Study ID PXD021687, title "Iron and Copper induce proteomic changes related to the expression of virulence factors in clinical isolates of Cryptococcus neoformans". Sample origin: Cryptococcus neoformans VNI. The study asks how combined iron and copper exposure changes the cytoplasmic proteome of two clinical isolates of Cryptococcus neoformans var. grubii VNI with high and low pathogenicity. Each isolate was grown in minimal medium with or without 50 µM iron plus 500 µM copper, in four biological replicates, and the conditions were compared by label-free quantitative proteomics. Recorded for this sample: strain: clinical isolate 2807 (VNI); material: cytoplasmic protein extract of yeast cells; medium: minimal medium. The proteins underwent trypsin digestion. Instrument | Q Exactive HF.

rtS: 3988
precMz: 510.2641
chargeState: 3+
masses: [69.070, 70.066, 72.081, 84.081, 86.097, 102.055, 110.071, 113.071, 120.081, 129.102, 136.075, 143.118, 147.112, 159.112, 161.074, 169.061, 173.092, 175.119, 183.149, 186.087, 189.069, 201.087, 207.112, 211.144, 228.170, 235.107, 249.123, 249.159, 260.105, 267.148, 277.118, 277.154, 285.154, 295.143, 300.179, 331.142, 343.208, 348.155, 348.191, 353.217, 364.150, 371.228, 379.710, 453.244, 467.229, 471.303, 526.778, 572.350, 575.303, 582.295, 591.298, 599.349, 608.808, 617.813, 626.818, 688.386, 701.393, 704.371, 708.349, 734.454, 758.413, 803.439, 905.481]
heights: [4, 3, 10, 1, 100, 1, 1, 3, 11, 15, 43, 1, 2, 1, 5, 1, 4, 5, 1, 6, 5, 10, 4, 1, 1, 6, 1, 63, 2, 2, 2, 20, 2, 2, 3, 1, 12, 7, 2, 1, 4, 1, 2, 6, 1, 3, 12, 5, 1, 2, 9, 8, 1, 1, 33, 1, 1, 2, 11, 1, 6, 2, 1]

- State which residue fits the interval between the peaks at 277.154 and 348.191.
  Observed difference: 71.037. Matching residue: alanine (A). Residue mass: 71.037.

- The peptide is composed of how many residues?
  13 amino acid residues.

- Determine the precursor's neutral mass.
  1527.770 Da. Working: subtract the proton mass 1.00728 from the m/z, then multiply by 3.

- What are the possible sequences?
  - IYAEFFGETKPAR, probability 0.99

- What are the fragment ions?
  - y1, 175.119
- y3, 343.208
- y4, 471.303
- y5, 572.350
- y6, 701.393
- y7, 758.413
- y7(2+), 379.710
- y8, 905.481
- y8(2+), 453.244
- y9(2+), 526.778
- y10(2+), 591.298
- y11(2+), 626.818
- y12(2+), 708.349
- b2, 277.154
- b3, 348.191
- y10-18(2+), 582.295
- y11-18(2+), 617.813
- a2, 249.159
- int AE-28, 173.092
- int AE, 201.087
- int YA-28, 207.112
- int YA, 235.107
- int EF-28, 249.123
- int FF-28, 267.148
- int EF, 277.118
- int FF, 295.143
- int AEF, 348.155
- int YAE, 364.150
- Imm-P, 70.066
- Imm-K-17, 84.081
- Imm-L/I, 86.097
- Imm-E, 102.055
- Imm-F, 120.081
- Imm-Y, 136.075

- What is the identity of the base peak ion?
  m/z 86.097 corresponds to Imm-L/I, i.e. the immonium ion of leucine or isoleucine.

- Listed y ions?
  y1, y3, y4, y5, y6, y7, y8, y9, y10, y11 and y12.